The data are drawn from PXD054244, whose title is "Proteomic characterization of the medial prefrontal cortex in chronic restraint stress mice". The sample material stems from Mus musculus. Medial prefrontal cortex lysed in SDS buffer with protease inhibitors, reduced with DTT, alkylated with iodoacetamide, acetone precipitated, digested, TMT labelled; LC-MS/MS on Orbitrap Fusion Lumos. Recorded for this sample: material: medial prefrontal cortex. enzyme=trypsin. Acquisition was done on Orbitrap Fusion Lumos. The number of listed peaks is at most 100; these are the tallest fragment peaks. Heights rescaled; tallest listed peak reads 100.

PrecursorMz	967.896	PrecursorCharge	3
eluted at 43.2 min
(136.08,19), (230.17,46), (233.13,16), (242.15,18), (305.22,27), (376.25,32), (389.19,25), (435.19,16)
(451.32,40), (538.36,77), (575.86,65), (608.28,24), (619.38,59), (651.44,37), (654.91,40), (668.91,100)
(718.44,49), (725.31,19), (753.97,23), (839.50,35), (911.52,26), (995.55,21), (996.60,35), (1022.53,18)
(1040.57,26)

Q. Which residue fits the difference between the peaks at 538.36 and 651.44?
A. The gap equals 113.08 and corresponds to leucine or isoleucine (L/I), which has a residue mass of 113.08.

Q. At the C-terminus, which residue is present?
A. Lysine, K.

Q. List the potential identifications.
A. [TMTpro]-AIK[TMTpro]NDSVVAGGGAIEMELSK[TMTpro], high, 99%

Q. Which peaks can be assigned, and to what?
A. b7++ at 668.91; y2 at 538.36; b5++ at 575.86; b6++ at 619.38; b8++ at 718.44; y1 at 451.32; y3 at 651.44; b12++ at 839.50; b1 at 376.25; intact tag at 305.22; y6 at 1040.57; y5 at 911.52; b9++ at 753.97; int GAI at 242.15

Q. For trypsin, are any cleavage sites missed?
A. 1 missed, following K3.

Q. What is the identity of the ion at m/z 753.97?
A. The identity of the m/z 753.97 peak is b9++: the first 9 residues (AIKNDSVVA), charge 2+.

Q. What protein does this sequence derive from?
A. T-complex protein 1 subunit eta (Cct7, P80313), residues 399 to 418.